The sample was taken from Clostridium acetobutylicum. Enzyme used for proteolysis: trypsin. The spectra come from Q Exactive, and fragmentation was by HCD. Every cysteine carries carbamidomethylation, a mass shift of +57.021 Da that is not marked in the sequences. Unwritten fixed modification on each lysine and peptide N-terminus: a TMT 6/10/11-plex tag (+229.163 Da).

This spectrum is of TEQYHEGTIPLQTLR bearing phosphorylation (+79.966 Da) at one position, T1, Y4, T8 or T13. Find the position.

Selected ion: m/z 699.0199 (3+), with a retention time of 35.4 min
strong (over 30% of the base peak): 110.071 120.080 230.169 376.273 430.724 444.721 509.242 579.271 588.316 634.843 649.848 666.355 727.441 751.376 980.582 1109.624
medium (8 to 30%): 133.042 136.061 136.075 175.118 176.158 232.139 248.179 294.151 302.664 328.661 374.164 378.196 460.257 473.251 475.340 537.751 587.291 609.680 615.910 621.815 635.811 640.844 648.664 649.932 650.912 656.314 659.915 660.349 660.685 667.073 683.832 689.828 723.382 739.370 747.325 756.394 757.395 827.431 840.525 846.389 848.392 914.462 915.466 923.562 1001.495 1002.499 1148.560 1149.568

The site is T8: TEQYHEGT[+79.9663]IPLQTLR. When tested against b5^2 at 444.721, b6^2 at 509.242 and b4 at 751.376, the placement at T8 holds and the placement at Y4 does not. Placement on T8 fits y6 at 727.441 and y7 at 840.525; placement on T13 does not. A modification at T8 accounts for b5^2 at 444.721, b3 at 588.316 and b4 at 751.376, whereas one at T1 does not.

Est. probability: 99%
Fragment annotation:
579.27 b8-H3PO4^2
110.07 imm H
727.44 y6
666.36 p-H3PO4^3
751.38 b4
230.17 whole tag
444.72 b5^2
588.32 b3
509.24 b6^2
980.58 y9-H3PO4
1109.62 y10-H3PO4
136.08 imm Y
175.12 y1
840.53 y7
537.75 b7^2
723.38 a4
460.26 b2
635.81 b9-H3PO4^2
923.56 y8-H3PO4